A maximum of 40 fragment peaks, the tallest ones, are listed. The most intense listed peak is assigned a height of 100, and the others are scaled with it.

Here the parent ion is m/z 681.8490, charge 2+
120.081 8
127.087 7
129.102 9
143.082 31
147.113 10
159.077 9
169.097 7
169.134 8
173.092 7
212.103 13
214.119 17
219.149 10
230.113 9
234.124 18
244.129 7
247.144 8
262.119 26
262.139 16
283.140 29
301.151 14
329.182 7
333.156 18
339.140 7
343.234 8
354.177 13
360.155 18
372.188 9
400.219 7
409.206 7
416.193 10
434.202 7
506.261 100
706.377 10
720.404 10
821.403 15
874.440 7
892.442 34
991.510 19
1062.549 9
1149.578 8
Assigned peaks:
* 147.113 = y1
* 262.139 = y2
* 409.206 = y3
* 506.261 = y4
* 706.377 = y6
* 821.403 = y7
* 892.442 = y8
* 991.510 = y9
* 1062.549 = y10
* 1149.578 = y11
* 143.082 = b2
* 214.119 = b3
* 301.151 = b4
* 372.188 = b5
* 129.102 = y1-H2O
* 244.129 = y2-H2O
* 283.140 = b4-H2O
* 354.177 = b5-H2O
* 159.077 = internal-AS
* 212.103 = internal-AAS-H2O
* 230.113 = internal-AAS
* 329.182 = internal-ASAV
* 360.155 = internal-PFD
* 120.081 = imm(F)
ID: AAASAVADSLPFDK (0.99)
Mods: none
Molecular formula: C60H95N15O21
Matched intensity: 72%
Protein match: Small ribosomal subunit protein mS31 (MRPS31, Q92665)
Position in protein: 157-170
Species: Homo sapiens
Observed mass: 1361.683 Da
Residues whose order the peaks leave open: S9-L10

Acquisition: Species sampled: Homo sapiens. The sample: clinical group: histologically normal; time: adult; material: monocytes; extract: basic reversed-phase peptide fractionation; method: basic reversed-phase fractionation, LTQ Orbitrap Elite; fraction: 06. Precursors were fragmented using HCD.